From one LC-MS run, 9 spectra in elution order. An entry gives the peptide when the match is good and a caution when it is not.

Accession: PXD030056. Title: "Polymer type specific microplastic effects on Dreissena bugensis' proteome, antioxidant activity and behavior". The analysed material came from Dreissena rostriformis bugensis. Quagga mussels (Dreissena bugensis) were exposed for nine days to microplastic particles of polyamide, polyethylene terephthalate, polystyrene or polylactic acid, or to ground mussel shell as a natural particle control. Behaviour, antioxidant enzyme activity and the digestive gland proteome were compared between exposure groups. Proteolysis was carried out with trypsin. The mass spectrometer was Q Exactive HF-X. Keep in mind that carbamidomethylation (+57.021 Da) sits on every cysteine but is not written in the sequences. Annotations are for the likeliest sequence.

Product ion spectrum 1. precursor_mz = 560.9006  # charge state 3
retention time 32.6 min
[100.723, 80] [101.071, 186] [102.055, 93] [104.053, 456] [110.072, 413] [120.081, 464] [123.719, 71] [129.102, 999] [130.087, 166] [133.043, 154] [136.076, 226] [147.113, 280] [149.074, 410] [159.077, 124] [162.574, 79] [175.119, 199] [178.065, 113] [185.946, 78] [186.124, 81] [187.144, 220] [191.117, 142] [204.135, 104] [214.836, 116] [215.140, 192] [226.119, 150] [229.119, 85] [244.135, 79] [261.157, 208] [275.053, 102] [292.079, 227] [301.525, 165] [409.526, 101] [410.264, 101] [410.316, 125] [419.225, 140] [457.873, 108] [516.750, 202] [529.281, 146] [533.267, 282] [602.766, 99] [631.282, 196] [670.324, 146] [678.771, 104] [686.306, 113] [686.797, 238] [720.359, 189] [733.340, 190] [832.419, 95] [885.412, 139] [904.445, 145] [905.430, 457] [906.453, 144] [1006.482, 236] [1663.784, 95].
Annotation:
y1 +K	147.113
y2 +G	204.135
y3 +G	261.157
y5 +GT	419.225
y6 +N	533.267
y7 +H	670.324
y9 +TN	885.412
y10(2+) +F	516.750
y12(2+) +GD	602.766
y13(2+) +G	631.282
b2 +MC	292.079
y1-H2O	129.102
y1-NH3	130.087
y2-H2O	186.124
y14-H2O(2+)	686.306
y14-NH3(2+)	686.797
imm Q	101.071
imm M	104.053
imm H	110.072
imm F	120.081
imm C(cam)	133.043
Possible peptides:
1. MCQGGDFTNHNGTGGK, confident, 99%

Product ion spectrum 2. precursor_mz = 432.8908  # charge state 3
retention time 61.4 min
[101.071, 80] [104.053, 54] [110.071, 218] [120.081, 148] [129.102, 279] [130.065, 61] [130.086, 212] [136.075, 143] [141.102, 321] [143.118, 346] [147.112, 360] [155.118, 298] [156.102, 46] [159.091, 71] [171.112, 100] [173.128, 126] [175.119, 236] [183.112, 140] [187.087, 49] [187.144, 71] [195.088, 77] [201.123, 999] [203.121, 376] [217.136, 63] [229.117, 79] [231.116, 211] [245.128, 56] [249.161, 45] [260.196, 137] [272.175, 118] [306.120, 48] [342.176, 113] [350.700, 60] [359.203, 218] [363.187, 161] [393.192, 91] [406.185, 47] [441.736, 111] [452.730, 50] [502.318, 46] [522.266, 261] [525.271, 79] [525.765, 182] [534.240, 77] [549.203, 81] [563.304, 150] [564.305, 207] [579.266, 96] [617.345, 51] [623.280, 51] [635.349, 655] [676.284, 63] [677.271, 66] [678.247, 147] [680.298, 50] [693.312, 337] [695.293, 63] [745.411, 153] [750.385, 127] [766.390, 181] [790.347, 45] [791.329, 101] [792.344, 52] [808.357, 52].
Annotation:
y1 +K	147.112
y2 +I	260.196
y3(2+) +L	187.144
y4 +E	502.318
y5 +D	617.345
y7 +GA	745.411
y8(2+) +H	441.736
b2 +DL	229.117
y1-H2O	129.102
y1-NH3	130.086
y10-H2O(2+)	525.271
y10-NH3(2+)	525.765
a2	201.123
imm Q	101.071
imm H	110.071
Possible peptides:
1. DLQGHGADELIK as its M+1 isotope, confident, 98%

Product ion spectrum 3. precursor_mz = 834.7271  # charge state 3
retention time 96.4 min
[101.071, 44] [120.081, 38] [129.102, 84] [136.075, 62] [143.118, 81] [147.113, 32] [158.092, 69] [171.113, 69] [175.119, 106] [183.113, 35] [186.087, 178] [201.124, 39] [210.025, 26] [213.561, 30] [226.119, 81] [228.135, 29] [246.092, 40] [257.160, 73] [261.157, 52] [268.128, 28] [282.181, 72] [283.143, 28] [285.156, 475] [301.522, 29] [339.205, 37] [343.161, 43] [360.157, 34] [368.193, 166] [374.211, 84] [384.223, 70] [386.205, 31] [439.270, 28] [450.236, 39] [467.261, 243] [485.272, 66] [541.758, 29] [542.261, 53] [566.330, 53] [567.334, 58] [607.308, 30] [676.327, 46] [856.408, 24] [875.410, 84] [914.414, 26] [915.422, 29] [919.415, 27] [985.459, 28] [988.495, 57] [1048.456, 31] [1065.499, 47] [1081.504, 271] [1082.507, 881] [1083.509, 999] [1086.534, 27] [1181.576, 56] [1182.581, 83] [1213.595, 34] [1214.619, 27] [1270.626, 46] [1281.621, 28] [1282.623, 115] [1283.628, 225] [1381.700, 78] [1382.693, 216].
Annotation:
y1 +K	147.113
y2 +N	261.157
y7	875.410
y8 +I	988.495
y10 +PQ	1213.595
y10(2+)	607.308
y11 +G	1270.626
b2 +AV	171.113
b3 +G	228.135
b4 +D	343.161
y1-H2O	129.102
y4-NH3	485.272
a2	143.118
imm Q	101.071
imm F	120.081
Possible peptides:
1. AVGDPFDSSVQ[+0.9840]QGPQIDEEQLNK, doubtful, 30%
2. AVGDPFDSSVQQGPQIDEEQLNK as its M+1 isotope, doubtful, 30%
3. AVGDPFDSSVQQ[+0.9840]GPQIDEEQLNK, doubtful, 25%
A deamidated peptide is hard to tell from a heavier isotope of the unmodified one.

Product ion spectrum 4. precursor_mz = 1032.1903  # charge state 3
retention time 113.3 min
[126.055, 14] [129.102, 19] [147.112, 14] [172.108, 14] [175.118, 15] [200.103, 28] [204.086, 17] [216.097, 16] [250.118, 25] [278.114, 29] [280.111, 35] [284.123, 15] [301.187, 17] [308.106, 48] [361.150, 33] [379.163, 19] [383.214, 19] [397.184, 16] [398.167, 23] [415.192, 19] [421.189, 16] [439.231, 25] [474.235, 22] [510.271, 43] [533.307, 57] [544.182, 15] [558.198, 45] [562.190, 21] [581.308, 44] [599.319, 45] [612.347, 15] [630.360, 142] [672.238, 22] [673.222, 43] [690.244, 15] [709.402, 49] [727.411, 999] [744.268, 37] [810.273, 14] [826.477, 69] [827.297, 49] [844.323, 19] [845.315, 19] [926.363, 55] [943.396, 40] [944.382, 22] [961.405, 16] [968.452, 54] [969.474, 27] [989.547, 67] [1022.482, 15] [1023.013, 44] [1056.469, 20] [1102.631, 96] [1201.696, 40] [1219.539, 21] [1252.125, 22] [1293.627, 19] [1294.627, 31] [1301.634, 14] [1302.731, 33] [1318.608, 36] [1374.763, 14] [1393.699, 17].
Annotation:
y1 +R	175.118
y3 +AH	383.214
y8	968.452
y22(2+)	1252.125
b2 +NY	278.114
b3 +T	379.163
b3-H2O	361.150
b4-H2O	474.235
a2	250.118
Possible peptides:
1. NYTLVSGGTDNHLIWVNLKPMEIDAHR as its M+1 isotope, tentative, 60%
2. none of these, tentative, 40%

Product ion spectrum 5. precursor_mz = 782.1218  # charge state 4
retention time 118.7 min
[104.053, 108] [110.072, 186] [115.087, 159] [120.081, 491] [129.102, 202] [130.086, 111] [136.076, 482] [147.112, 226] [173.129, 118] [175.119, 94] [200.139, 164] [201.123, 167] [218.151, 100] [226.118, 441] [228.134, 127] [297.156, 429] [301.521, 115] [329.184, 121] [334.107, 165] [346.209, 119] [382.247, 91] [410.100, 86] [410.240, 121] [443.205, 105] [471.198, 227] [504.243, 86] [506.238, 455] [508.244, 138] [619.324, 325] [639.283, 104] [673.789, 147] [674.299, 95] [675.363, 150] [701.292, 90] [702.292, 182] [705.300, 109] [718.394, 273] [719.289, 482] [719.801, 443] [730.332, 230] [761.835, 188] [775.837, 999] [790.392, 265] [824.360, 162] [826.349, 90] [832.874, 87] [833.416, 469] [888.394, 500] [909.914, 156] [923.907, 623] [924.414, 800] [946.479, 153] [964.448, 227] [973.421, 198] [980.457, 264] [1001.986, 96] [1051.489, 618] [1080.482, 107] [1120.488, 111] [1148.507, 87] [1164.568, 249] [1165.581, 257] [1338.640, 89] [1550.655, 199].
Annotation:
y1 +K	147.112
y2 +A	218.151
y3 +Q	346.209
y4 +C	506.238
y5 +L	619.324
y6 +V	718.394
y7 +D	833.416
y8 +M	964.448
y9 +S	1051.489
y10 +L	1164.568
b4	471.198
b10	1148.507
b11(2+) +E	639.283
b12(2+) +C	719.289
b13 +I	1550.655
b13(2+)	775.837
b14(2+) +P	824.360
b15(2+) +Q	888.394
b16(2+) +A	923.907
b17(2+) +I	980.457
y1-H2O	129.102
y1-NH3	130.086
y2-H2O	200.139
y2-NH3	201.123
y3-NH3	329.184
a4	443.205
internal PQ	226.118
internal VQ	228.134
internal PQA	297.156
internal SMD	334.107
internal IPQA	410.240
imm M	104.053
imm H	110.072
imm F	120.081
b16(2+) isotope	924.414
y10 isotope	1165.581
Possible peptides:
1. GFEHPSEVQHECIPQAILSMDVLCQAK as its M+2 isotope, confident, 99%

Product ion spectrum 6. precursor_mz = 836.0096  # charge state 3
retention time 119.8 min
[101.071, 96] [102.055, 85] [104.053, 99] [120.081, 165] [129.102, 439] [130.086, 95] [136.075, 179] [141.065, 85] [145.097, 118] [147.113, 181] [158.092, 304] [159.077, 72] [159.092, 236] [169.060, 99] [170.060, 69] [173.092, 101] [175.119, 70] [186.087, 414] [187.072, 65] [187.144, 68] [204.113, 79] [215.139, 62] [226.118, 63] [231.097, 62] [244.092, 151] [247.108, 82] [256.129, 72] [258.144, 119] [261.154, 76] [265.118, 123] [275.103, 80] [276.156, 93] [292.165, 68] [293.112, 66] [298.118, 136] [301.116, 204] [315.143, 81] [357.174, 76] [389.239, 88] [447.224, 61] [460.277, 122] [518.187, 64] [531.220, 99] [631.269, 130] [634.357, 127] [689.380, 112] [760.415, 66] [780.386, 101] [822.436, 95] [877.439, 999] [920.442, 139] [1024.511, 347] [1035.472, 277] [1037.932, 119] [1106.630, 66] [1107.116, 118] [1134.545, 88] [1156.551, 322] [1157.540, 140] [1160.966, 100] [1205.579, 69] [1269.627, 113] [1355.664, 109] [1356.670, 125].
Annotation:
y1 +K	147.113
y2 +E	276.156
y3 +L	389.239
y4 +A	460.277
y6 +TQ	689.380
y7 +A	760.415
y8 +C	920.442
y9 +D	1035.472
y10 +V	1134.545
y11 +A	1205.579
y18(2+)	1037.932
y20(2+) +DM	1160.966
b2 +NA	186.087
b3 +D	301.116
y1-H2O	129.102
y1-NH3	130.086
y2-H2O	258.144
b2-NH3	169.060
a2	158.092
internal EEMQ	518.187
imm Q	101.071
imm E	102.055
imm M	104.053
Possible peptides:
1. NADMSEEMQQDAVDCATQALEK + a sodium ion in place of a proton (+21.982 Da) (site open), fairly confident, 90%

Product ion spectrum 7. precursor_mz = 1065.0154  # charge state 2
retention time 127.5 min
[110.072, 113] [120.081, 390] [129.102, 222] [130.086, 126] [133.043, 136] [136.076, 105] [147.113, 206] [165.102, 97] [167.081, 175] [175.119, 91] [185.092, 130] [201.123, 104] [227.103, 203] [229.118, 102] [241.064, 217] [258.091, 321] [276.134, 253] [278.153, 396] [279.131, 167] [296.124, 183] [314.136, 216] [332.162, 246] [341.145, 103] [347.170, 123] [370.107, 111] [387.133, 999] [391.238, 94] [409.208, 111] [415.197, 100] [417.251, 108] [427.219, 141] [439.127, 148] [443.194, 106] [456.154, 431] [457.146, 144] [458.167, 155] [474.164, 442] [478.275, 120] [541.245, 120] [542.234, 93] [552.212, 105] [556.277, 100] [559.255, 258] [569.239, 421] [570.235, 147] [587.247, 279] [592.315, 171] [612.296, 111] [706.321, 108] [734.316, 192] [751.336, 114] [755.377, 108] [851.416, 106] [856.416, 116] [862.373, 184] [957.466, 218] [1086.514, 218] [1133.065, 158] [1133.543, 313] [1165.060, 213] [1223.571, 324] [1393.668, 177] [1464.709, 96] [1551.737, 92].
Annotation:
y1 +K	147.113
y2 +M	278.153
y3 +I	391.238
y4 +S	478.275
y5 +N	592.315
y6 +Y	755.377
y7 +T	856.416
y8 +T	957.466
y9 +E	1086.514
y10 +H	1223.571
y10(2+)	612.296
y12 +GI	1393.668
y13 +A	1464.709
y14 +S	1551.737
y1-H2O	129.102
y1-NH3	130.086
internal SIM	332.162
imm H	110.072
imm F	120.081
imm Y	136.076
Possible peptides:
1. FLGMESAGIHETTYNSIMK, fairly confident, 90%

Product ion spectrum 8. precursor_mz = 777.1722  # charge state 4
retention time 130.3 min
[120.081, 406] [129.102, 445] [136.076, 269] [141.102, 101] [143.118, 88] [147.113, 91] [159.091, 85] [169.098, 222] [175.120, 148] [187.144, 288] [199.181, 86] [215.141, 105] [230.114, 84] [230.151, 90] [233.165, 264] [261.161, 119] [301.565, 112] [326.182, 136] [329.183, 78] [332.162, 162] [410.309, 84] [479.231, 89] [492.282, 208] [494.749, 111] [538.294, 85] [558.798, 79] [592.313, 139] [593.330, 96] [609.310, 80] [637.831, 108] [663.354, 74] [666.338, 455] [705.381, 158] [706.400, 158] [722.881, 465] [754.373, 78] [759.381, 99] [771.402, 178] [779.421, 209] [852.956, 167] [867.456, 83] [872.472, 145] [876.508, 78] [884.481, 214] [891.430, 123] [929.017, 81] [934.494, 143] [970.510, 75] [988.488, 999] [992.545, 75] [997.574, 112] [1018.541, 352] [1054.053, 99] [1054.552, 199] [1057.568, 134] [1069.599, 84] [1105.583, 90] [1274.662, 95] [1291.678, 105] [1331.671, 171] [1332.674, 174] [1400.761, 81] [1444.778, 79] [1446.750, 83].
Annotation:
y1 +R	175.120
y6	705.381
y8 +GE	891.430
y9 +P	988.488
y9(2+)	494.749
y10(2+) +K	558.798
y11(2+) +T	609.310
y12 +G	1274.662
y12(2+)	637.831
y13 +G	1331.671
y13(2+)	666.338
y14 +L	1444.778
y14(2+)	722.881
y15(2+) +I	779.421
y16(2+) +F	852.956
y17(2+) +Y	934.494
y19(2+) +PA	1018.541
y20(2+) +A	1054.053
b7	771.402
b8 +L	884.481
b9 +I	997.574
b7-NH3	754.373
b8-NH3	867.456
internal AP-CO	141.102
internal AP	169.098
internal IT-CO	187.144
internal IT	215.141
internal TQ	230.114
internal TK	230.151
internal FI-CO	233.165
internal FI	261.161
internal LGGT	329.183
internal PAY	332.162
internal PAYF	479.231
internal PAYFI	592.313
imm F	120.081
imm Y	136.076
y20(2+) isotope	1054.552
y13 isotope	1332.674
Possible peptides:
1. DKLANTQLIAPAYFILGGTKPGEGCVITR as its M+2 isotope, confident, 99%

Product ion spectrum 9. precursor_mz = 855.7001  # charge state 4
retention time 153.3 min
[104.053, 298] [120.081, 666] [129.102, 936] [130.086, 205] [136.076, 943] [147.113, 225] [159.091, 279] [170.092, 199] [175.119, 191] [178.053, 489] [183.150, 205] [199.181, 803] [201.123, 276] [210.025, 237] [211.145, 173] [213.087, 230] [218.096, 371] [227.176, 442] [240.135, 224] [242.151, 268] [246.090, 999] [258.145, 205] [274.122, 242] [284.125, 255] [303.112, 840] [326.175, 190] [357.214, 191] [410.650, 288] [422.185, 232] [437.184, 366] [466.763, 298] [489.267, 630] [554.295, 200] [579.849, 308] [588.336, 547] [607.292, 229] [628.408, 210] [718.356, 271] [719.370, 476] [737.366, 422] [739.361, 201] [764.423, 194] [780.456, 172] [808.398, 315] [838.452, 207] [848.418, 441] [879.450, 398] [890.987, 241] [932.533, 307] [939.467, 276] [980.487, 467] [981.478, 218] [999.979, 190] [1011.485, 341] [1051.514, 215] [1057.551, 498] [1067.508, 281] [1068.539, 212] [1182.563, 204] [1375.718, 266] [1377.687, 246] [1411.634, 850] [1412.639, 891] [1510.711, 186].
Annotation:
y1 +K	147.113
y5	489.267
y6 +V	588.336
y7 +M	719.370
y8 +E	848.418
y9 +Y	1011.485
y13	1411.634
y14 +V	1510.711
b2 +IL	227.176
b7	780.456
y1-H2O	129.102
y1-NH3	130.086
y3-H2O	357.214
b11-H2O(2+)	579.849
a2	199.181
internal PNKVD	554.295
imm M	104.053
imm Y	136.076
y13 isotope	1412.639
Possible peptides:
1. ILPNKVDPLVSLMMVEKVPDSTYEMVGGLDK as its M+2 isotope, fairly confident, 90%